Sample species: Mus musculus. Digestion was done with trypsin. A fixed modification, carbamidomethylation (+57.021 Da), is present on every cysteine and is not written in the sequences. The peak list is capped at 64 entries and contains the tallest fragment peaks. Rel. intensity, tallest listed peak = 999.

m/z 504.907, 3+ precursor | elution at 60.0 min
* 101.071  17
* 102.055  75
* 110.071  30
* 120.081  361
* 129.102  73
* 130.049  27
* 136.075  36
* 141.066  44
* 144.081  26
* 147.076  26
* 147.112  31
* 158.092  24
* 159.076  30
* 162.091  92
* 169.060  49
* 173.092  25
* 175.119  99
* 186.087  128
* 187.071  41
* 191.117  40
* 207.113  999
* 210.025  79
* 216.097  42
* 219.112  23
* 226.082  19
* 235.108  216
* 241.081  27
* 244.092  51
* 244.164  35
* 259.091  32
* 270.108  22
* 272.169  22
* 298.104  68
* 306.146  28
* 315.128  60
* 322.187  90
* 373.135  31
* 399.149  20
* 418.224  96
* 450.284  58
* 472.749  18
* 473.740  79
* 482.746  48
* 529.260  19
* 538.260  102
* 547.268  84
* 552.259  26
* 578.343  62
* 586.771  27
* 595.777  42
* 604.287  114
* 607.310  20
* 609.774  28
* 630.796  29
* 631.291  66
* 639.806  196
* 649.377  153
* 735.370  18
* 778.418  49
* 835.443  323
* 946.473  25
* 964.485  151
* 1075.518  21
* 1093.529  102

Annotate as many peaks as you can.
175.119 -> y1 +R, 322.187 -> y2 +F, 450.284 -> y3 +K, 578.343 -> y4 +Q, 649.377 -> y5 +A, 778.418 -> y6 +E, 835.443 -> y7 +G, 418.224 -> y7++, 964.485 -> y8 +E, 482.746 -> y8++, 1093.529 -> y9 +E, 547.268 -> y9++, 604.287 -> y10++ +N, 639.806 -> y11++ +A, 235.108 -> b2 +SF, 306.146 -> b3 +A, 158.092 -> y1-NH3, 946.473 -> y8-H2O, 473.740 -> y8-H2O++, 1075.518 -> y9-H2O, 538.260 -> y9-H2O++, 595.777 -> y10-NH3++, 630.796 -> y11-H2O++, 631.291 -> y11-NH3++, 207.113 -> a2, 159.076 -> int EG-CO, 169.060 -> int EG-H2O, 186.087 -> int AN, 187.071 -> int EG, 191.117 -> int FA-CO, 216.097 -> int NE-CO, 219.112 -> int FA, 226.082 -> int NE-H2O, 241.081 -> int EE-H2O, 244.092 -> int NE, 259.091 -> int EE, 315.128 -> int ANE, 373.135 -> int NEE, 101.071 -> imm Q, 102.055 -> imm E, 120.081 -> imm F

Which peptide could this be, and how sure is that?
SFANEEGEAQKFR
Assignment confidence: almost certain